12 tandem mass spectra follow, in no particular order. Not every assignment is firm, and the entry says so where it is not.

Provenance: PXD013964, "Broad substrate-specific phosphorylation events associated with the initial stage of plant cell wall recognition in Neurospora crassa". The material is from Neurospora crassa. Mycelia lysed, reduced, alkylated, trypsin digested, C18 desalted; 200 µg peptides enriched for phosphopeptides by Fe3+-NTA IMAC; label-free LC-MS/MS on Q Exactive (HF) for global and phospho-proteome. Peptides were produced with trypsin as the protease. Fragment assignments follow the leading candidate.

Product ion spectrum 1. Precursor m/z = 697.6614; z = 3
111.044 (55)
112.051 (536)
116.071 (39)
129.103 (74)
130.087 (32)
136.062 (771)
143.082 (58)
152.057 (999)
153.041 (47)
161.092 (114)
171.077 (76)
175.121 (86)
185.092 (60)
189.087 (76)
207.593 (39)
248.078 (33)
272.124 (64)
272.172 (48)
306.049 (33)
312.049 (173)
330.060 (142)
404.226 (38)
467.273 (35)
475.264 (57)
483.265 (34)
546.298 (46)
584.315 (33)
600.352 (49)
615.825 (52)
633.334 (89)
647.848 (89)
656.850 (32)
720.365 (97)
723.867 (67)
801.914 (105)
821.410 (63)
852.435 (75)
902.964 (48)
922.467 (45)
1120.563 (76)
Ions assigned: 161.092: a2; 171.077: b2-H2O; 175.121: y1; 189.087: b2; 272.124: b3-H2O; 404.226: y4; 475.264: y5; 546.298: y6; 633.334: y7; 720.365: y8; 723.867: y15-H3PO4 2+; 801.914: y17-H3PO4 2+; 821.410: y9; 852.435: y18-H3PO4 2+; 902.964: y19-H3PO4 2+; 922.467: y10; 1120.563: y12
Best match: TSTTGVSRT[Phospho]PTTTSSAASAAR
ID confidence: 65%
Could also be: TSTTGVS[Phospho]RTPTTTSSAASAAR (30%)
The peaks do not settle the modification site.

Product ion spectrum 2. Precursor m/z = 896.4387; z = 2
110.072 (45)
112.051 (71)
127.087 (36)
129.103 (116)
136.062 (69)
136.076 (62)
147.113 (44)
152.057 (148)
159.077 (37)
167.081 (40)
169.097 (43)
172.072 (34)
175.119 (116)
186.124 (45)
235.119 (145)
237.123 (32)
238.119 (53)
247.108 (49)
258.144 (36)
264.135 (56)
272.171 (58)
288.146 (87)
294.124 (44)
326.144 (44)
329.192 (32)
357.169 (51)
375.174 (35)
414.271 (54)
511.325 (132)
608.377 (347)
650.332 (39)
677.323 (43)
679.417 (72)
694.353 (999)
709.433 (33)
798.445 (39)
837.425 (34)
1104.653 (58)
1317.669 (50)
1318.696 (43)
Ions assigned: 129.103: y1-H2O; 136.076: immonium Y; 147.113: y1; 237.123: a2; 247.108: b2-H2O; 258.144: SAV internal; 414.271: y4; 511.325: y5; 608.377: y6; 679.417: y7; 1104.653: y12
Best match: YTAGGS[Phospho]APASAVAPPPVAK
ID confidence: 55%
Could also be: YT[Phospho]AGGSAPASAVAPPPVAK (30%)
The peaks do not settle the modification site.

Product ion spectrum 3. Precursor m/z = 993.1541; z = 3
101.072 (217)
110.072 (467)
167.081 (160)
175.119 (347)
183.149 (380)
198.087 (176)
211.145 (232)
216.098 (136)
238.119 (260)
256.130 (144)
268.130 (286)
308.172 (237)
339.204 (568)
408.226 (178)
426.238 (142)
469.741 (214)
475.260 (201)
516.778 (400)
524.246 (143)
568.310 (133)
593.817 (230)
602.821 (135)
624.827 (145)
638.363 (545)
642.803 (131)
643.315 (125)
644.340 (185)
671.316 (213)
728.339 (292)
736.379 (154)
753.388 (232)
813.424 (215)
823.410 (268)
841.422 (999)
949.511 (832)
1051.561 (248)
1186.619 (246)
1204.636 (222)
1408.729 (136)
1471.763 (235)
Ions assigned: 101.072: immonium Q; 110.072: immonium H; 175.119: y1; 183.149: LP-CO internal; 198.087: QS-H2O internal; 211.145: LP internal; 216.098: QS internal; 238.119: APS-H2O internal; 256.130: APS internal; 308.172: b3; 339.204: PIQ internal; 426.238: PIQS internal; 469.741: b9 2+; 475.260: y8 2+; 516.778: y9-H3PO4 2+; 524.246: b5; 568.310: PIQSAA internal; 593.817: y11-H3PO4 2+; 624.827: b12-H2O 2+; 638.363: y5; 642.803: y11 2+; 644.340: y12-H3PO4 2+; 671.316: b6; 728.339: b7; 736.379: y14-H3PO4 2+; 753.388: y6; 813.424: a8; 823.410: b8-H2O; 841.422: b8; 949.511: y8; 1051.561: b10; 1186.619: y11-H3PO4; 1408.729: b14; 1471.763: y14-H3PO4
Best match: LGHSEFGLPIQSAAPSTPGT[Phospho]PVDSTFKR
ID confidence: 65%
Could also be: LGHSEFGLPIQSAAPST[Phospho]PGTPVDSTFKR (35%)
The peaks do not settle the modification site.

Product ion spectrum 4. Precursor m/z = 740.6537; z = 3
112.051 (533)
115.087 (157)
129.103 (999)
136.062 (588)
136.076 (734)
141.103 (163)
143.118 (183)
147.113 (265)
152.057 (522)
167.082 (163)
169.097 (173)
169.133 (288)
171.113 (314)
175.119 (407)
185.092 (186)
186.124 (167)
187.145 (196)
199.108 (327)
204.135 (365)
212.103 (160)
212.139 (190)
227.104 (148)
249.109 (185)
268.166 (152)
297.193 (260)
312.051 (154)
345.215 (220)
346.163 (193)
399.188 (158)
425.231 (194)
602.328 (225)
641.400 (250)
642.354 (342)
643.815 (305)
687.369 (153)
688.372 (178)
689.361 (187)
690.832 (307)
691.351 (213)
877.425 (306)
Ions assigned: 115.087: a2; 129.103: y1-H2O; 136.076: immonium Y; 147.113: y1; 186.124: y2-H2O; 204.135: y2; 212.103: b3-H3PO4; 877.425: y9
Best match: AAS[Phospho]EGRDPATSGYGSVEETAGK
ID confidence: 20%
Could also be: AASEGRDPATS[Phospho]GYGSVEETAGK (15%); AASEGRDPATSGY[Phospho]GSVEETAGK (10%); AASEGRDPAT[Phospho]SGYGSVEETAGK (10%)
The peaks do not settle the modification site.

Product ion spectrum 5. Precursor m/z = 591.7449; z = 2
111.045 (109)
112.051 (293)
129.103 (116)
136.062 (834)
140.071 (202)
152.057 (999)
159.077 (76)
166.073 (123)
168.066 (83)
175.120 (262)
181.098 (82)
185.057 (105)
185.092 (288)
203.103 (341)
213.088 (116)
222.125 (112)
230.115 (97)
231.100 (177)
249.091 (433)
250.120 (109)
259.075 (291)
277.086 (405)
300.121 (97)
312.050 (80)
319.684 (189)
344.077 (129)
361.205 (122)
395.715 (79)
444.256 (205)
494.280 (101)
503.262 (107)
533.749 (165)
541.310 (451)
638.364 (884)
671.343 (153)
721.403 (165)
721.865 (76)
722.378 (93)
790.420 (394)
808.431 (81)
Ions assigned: 175.120: y1; 213.088: b2-CH4SO; 249.091: a2; 259.075: b2-H2O; 277.086: b2; 300.121: b3-CH4SO; 319.684: y6 2+; 361.205: y7-H3PO4 2+; 444.256: y4; 541.310: y5; 638.364: y6; 721.403: y7-H3PO4; 808.431: y8-H3PO4
Best match: M[Oxidation]EST[Phospho]PPPATR
ID confidence: 98%
Could also be: nothing close
Modifications: oxidation on M1 and phosphorylation on T4; Calculated mass: 1181.4788 Da; Backbone bonds with an ion: 5 of 9

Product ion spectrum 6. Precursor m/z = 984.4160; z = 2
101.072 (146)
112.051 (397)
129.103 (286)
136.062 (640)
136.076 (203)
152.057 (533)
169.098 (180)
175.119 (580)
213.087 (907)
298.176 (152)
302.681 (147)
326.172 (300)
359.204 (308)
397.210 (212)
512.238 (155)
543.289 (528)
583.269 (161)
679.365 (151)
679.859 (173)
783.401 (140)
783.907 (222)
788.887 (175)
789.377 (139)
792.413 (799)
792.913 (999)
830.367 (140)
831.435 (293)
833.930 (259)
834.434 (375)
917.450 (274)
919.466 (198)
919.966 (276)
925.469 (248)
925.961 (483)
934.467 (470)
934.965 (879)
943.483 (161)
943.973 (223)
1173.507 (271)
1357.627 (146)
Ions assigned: 175.119: y1; 359.204: y3; 512.238: b5; 583.269: b6; 830.367: y8-H3PO4; 1173.507: y11-H3PO4; 1357.627: y13-H3PO4
Best match: ADPDIAIDEVS[Phospho]ESGEPSR via the M+1 peak
ID confidence: 75%
Could also be: nothing close

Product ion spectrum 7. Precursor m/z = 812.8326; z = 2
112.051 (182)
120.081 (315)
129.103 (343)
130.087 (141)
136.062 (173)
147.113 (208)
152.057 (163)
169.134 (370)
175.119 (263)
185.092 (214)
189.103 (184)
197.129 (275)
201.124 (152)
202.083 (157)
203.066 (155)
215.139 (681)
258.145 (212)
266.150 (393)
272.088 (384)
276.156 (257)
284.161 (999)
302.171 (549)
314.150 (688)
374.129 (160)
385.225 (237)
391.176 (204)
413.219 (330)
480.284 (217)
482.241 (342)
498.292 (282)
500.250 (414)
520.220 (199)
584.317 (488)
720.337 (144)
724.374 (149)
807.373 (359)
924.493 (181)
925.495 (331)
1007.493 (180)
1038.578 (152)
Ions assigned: 120.081: immonium F; 129.103: y1-H2O; 130.087: y1-NH3; 147.113: y1; 203.066: b2; 258.145: y2-H2O; 272.088: b3-H3PO4; 276.156: y2; 284.161: TSI-H2O internal; 302.171: TSI internal; 391.176: y3; 520.220: y4; 720.337: y6; 807.373: y7; 1007.493: y9
Best match: SDS[Phospho]FTSISSIEDEK
ID confidence: 65%
Could also be: SDSFT[Phospho]SISSIEDEK (30%)
The peaks do not settle the modification site.

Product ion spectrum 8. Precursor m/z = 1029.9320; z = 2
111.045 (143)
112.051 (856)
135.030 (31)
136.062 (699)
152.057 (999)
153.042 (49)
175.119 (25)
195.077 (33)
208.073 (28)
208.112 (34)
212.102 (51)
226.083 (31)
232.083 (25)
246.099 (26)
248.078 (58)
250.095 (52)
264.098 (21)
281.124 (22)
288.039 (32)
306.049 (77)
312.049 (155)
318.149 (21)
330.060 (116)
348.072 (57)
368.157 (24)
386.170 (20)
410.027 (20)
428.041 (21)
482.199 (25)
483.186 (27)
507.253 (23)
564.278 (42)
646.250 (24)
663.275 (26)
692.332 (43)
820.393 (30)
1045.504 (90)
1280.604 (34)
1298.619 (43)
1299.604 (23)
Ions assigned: 175.119: y1; 195.077: b2-NH3; 212.102: b2; 281.124: b3-H2O; 368.157: b4-H2O; 386.170: b4; 482.199: b5-H2O; 483.186: b5-NH3; 507.253: y5; 564.278: y6; 646.250: b6-NH3; 663.275: b6; 692.332: y7; 820.393: y8; 1045.504: y10; 1298.619: y13-H3PO4
Best match: NPSSNYPSS[Phospho]PQQQGGTSSR
ID confidence: 75%
Could also be: NPSSNYPS[Phospho]SPQQQGGTSSR (15%)
The peaks do not settle the modification site.

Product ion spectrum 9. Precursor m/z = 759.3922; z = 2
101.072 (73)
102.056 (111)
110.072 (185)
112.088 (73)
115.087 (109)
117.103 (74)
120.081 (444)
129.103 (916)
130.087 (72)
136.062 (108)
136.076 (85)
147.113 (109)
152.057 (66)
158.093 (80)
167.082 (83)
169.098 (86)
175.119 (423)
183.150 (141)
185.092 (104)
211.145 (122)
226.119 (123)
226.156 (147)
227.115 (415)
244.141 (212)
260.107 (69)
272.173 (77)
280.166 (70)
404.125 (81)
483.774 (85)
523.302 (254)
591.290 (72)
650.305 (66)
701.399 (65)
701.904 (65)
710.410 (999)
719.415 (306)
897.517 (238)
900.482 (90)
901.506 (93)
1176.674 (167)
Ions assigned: 101.072: immonium Q; 102.056: immonium E; 112.088: immonium R-NH3; 158.093: y1-NH3; 175.119: y1; 183.150: PL-CO internal; 211.145: PL internal; 226.119: PQ internal; 227.115: b2-NH3; 244.141: b2; 483.774: y9-H3PO4 2+; 523.302: b5-H3PO4; 710.410: parent-H3PO4 2+; 897.517: y8; 1176.674: y11-H3PO4
Best match: SRPLS[Phospho]PQEIAALR
ID confidence: 90%
Could also be: nothing close
Modifications: phosphorylation on S5; Calculated mass: 1516.7763 Da; Backbone bonds with an ion: 3 of 12

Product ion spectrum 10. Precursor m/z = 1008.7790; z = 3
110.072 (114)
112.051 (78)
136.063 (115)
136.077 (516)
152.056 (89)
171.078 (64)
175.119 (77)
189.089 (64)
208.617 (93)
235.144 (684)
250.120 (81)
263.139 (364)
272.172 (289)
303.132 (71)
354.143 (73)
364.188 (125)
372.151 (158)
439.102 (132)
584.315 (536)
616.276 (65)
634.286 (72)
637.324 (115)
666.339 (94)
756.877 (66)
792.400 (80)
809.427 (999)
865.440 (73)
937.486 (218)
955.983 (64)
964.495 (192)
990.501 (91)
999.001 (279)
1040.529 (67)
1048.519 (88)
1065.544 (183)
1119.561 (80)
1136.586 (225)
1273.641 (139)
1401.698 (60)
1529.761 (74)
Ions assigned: 110.072: immonium H; 136.077: immonium Y; 171.078: TS-H2O internal; 175.119: y1; 189.089: TS internal; 235.144: a2; 263.139: b2; 272.172: y2; 303.132: TSN internal; 364.188: b3; 584.315: y5; 634.286: b6-H3PO4; 637.324: y11 2+; 792.400: y7-NH3; 809.427: y7; 865.440: y15 2+; 937.486: y8; 955.983: y17-NH3 2+; 964.495: y17 2+; 999.001: y18-H3PO4 2+; 1048.519: y9-NH3; 1065.544: y9; 1119.561: y10-NH3; 1136.586: y10; 1273.641: y11; 1401.698: y12; 1529.761: y13
Best match: YVTSNS[Phospho]PTS[Phospho]PTTVQQHAQQPQPSQPR
ID confidence: 85%
Could also be: YVTS[Phospho]NSPTS[Phospho]PTTVQQHAQQPQPSQPR (10%); YVTSNSPT[Phospho]S[Phospho]PTTVQQHAQQPQPSQPR (5%)
The peaks do not settle the modification site.
Modifications: phosphorylation on S6 and phosphorylation on S9; Calculated mass: 3023.3176 Da; Backbone bonds with an ion: 14 of 25

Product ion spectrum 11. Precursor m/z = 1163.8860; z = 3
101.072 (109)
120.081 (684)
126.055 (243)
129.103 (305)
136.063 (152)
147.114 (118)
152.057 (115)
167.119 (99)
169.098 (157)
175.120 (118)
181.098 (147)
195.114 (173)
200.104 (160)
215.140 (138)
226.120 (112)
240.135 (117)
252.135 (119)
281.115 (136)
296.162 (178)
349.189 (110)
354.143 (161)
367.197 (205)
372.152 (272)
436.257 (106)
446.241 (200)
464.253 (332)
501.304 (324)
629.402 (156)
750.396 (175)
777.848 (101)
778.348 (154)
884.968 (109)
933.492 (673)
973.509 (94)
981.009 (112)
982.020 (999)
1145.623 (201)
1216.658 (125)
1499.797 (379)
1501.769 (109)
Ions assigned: 101.072: immonium Q; 129.103: y1-H2O; 147.114: y1; 167.119: PP-CO internal; 169.098: AP internal; 195.114: PP internal; 296.162: PPT internal; 367.197: PPTA internal; 372.152: b5-H3PO4; 464.253: PPPTA internal; 501.304: y5; 629.402: y6; 750.396: y14 2+; 884.968: y17 2+; 933.492: y18 2+; 973.509: y19-NH3 2+; 982.020: y19 2+; 1145.623: y11; 1216.658: y12; 1499.797: y14; 1501.769: y30-H2O 2+
Best match: SGSGT[Phospho]PDTTSDASVLAPPPTAPWAGTETQKGPSLK
ID confidence: 20%
Could also be: SGSGTPDTTSDAS[Phospho]VLAPPPTAPWAGTETQKGPSLK (20%); SGSGTPDTTS[Phospho]DASVLAPPPTAPWAGTETQKGPSLK (15%); SGSGTPDT[Phospho]TSDASVLAPPPTAPWAGTETQKGPSLK (10%)
The peaks do not settle the modification site.

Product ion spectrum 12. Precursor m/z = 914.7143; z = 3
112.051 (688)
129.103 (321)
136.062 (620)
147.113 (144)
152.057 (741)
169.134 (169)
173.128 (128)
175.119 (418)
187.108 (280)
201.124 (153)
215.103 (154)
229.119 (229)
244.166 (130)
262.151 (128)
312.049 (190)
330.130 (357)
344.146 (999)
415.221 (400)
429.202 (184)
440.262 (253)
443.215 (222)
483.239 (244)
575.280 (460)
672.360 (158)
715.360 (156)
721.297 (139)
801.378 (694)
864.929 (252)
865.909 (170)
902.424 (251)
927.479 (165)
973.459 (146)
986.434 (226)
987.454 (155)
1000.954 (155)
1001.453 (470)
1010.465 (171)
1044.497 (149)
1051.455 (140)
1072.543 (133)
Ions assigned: 175.119: y1; 262.151: y2; 575.280: y5; 801.378: y7; 902.424: y8; 973.459: y9; 1044.497: y10
Best match: S[Phospho]SHTAASVTEDNDATMAATPEPSESR
ID confidence: 45%
Could also be: SS[Phospho]HTAASVTEDNDATMAATPEPSESR (15%); SSHTAAS[Phospho]VTEDNDATMAATPEPSESR (10%); SSHT[Phospho]AASVTEDNDATMAATPEPSESR (10%)
The peaks do not settle the modification site.